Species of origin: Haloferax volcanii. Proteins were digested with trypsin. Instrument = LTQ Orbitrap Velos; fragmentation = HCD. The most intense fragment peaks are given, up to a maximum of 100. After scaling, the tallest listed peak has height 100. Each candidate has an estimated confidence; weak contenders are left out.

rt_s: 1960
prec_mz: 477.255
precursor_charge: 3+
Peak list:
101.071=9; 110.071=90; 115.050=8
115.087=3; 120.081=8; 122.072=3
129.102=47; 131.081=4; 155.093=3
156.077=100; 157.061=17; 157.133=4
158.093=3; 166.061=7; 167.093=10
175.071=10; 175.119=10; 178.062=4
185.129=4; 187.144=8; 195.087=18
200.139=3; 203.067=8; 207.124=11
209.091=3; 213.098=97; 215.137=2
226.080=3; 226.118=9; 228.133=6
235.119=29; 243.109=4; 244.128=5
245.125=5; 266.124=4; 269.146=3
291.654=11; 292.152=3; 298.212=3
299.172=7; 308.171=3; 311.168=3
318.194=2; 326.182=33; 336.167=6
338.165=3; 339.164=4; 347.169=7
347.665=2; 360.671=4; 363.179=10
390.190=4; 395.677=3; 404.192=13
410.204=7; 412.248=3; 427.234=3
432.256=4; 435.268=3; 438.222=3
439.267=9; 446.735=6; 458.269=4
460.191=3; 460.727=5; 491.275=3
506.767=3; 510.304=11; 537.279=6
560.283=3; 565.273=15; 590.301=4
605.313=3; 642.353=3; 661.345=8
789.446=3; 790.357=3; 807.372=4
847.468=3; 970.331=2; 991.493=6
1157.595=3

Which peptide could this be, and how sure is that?
  SDKPHQNLAIIGH | 0.99

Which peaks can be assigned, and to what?
156.077: y1, 213.098: y2, 110.071: imm. H, 326.182: y3, 235.119: internal PH, 195.087: y2-H2O, 565.273: b5, 404.192: b7++, 510.304: y5, 207.124: internal PH-CO, 175.071: a2, 363.179: internal PHQ, 101.071: imm. Q, 439.267: y4, 203.067: b2, 661.345: internal PHQNLA, 347.169: b6++, 299.172: internal NLA, 410.204: b4-H2O, 537.279: a5, 228.133: internal NL, 991.493: b9, 244.128: internal DK, 266.124: internal HQ, 157.133: internal LA-CO, 243.109: internal QN, 807.372: b7, 185.129: internal LA, 590.301: internal PHQNL, 200.139: internal NL-CO, 395.677: b7-NH3++, 338.165: b6-H2O++, 298.212: internal LAI, 491.275: internal KPHQ, 308.171: y3-H2O

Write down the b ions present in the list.
b2, b5, b6, b7 and b9.